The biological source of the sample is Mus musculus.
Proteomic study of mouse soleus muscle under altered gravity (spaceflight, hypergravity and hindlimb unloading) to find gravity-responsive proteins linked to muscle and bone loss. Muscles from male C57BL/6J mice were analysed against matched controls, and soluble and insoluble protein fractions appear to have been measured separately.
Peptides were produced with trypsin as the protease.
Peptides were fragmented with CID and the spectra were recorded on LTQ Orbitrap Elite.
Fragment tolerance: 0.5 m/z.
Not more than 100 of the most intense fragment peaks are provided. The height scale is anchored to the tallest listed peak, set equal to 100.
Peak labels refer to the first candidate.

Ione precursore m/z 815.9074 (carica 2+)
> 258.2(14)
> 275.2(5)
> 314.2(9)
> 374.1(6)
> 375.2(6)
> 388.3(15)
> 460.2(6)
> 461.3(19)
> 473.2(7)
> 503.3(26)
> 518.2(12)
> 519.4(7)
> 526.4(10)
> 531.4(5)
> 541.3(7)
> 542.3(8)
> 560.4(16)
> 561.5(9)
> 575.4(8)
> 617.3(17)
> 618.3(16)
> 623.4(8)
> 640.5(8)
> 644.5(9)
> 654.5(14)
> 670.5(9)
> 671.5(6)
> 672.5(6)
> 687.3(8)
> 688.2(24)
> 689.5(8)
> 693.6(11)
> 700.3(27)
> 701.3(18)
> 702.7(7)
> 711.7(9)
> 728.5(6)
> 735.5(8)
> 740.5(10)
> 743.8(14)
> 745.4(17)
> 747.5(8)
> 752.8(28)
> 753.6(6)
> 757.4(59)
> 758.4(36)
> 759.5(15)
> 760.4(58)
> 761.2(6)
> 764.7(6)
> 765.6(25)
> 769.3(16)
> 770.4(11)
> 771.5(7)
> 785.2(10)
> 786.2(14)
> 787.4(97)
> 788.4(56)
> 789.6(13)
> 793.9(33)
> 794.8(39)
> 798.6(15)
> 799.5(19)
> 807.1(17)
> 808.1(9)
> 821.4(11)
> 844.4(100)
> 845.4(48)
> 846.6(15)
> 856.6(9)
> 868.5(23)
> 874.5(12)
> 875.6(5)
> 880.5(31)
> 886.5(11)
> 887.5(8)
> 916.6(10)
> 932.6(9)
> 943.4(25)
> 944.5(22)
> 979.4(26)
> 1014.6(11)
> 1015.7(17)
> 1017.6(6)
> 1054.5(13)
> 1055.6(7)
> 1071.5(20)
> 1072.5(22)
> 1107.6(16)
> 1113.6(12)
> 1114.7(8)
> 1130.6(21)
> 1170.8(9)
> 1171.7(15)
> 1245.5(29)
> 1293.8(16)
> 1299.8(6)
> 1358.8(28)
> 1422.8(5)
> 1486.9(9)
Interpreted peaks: no ion series assigned
Peptide call: unidentified
Measured neutral mass: 1629.800 Da